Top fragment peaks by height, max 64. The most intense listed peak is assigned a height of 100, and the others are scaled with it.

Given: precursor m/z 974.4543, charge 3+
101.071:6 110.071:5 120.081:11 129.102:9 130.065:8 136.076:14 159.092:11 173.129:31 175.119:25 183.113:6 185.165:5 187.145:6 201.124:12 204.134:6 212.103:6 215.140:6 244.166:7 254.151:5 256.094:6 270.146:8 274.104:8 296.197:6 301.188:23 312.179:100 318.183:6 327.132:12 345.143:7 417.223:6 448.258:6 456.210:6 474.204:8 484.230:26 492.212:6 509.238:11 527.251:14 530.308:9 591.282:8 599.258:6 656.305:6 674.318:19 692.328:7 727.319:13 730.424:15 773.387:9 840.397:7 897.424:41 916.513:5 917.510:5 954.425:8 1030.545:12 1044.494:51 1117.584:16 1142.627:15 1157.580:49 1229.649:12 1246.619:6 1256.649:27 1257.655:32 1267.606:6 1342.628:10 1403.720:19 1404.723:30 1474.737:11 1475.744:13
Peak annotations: 101.07 (immonium Q), 136.08 (immonium Y), 159.09 (immonium W), 175.12 (y1), 270.15 (b3-H2O), 417.22 (y3), 530.31 (y4), 730.42 (y6), 916.51 (y7), 917.51 (y7 iso1), 1030.55 (y9), 1117.58 (y10), 1246.62 (y11), 1342.63 (b11)
Interpretation: SSLTPYRVYC(+57.02)DMTTESGGWTVIQNR (0.90)
Mods: carbamidomethylation on C10; Molecular formula: C125H193N35O42S2; Theoretical neutral mass: 2920.3484 Da; Cleavages seen: 9 of 24; Protein: Fibrinogen beta chain (FGB, A0A6J2DE39)

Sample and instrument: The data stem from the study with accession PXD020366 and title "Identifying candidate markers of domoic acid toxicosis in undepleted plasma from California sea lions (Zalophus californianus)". This sample is of Zalophus californianus origin. Sample conditions: material: plasma, undepleted. For digestion, trypsin was used. MS/MS acquired on Orbitrap Fusion Lumos.